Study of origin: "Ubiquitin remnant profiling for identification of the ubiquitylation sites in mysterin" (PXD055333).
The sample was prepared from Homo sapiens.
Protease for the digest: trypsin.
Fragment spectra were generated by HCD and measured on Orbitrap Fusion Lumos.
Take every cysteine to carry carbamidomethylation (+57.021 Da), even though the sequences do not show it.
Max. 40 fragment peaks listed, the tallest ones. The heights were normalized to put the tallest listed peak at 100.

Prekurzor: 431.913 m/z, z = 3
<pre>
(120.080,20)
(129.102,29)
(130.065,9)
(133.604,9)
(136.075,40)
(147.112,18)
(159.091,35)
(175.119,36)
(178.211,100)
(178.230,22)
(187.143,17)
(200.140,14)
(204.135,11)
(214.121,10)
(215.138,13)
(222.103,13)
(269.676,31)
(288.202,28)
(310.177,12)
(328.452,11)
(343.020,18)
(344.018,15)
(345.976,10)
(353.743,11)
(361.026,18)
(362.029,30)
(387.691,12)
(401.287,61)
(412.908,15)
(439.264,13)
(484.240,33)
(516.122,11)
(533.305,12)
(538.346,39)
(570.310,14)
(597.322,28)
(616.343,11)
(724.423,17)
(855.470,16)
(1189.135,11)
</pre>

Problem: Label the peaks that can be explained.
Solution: [(175.119, "y1"), (288.202, "y2"), (401.287, "y3"), (538.346, "y4"), (269.676, "y4 2+"), (724.423, "y5"), (855.470, "y6"), (439.264, "b3"), (570.310, "b4"), (159.091, "W immonium")]

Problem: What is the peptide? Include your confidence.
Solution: PK[GG]VMWHLLR
Assignment confidence: very strong, 99%

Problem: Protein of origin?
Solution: F-box/LRR-repeat protein 12 (FBXL12, Q9NXK8), residues 56 to 64.

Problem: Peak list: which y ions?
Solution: y1, y2, y3, y4, y5 and y6.